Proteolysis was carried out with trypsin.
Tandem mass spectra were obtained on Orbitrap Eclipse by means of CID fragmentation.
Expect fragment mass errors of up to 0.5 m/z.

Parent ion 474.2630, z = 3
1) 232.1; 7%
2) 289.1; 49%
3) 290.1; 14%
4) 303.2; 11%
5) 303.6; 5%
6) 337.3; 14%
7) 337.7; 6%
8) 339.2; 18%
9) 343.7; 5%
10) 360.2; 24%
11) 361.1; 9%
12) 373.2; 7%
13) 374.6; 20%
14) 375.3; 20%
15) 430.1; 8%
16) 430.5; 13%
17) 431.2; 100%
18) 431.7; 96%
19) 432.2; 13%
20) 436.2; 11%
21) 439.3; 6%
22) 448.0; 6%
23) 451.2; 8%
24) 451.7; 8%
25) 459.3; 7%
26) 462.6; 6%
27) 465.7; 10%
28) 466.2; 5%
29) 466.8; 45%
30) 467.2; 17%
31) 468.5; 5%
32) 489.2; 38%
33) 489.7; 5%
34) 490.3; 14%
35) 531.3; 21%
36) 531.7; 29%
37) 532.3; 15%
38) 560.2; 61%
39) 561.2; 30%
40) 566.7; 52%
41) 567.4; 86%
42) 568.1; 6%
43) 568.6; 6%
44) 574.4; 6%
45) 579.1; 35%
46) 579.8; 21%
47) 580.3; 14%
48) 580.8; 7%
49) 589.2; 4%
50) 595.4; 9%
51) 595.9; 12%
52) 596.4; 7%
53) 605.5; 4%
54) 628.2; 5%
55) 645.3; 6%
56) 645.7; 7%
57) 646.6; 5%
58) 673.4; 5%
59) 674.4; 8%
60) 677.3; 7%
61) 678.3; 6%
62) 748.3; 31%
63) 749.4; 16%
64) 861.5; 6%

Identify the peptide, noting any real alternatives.
[TMTpro]-ETAAAIAEAGGR (confidence 0.99)

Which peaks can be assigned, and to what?
431.2: b6++; 560.2: y6; 566.7: b9++; 289.1: y3; 466.8: b7++; 489.2: y5; 748.3: b5; 561.2: y6 iso1; 531.7: b8++; 360.2: y4; 339.2: b4++; 749.4: b5 iso1; 337.3: y7++; 595.4: b10++; 677.3: b4; 232.1: y2; 861.5: b6; 673.4: y7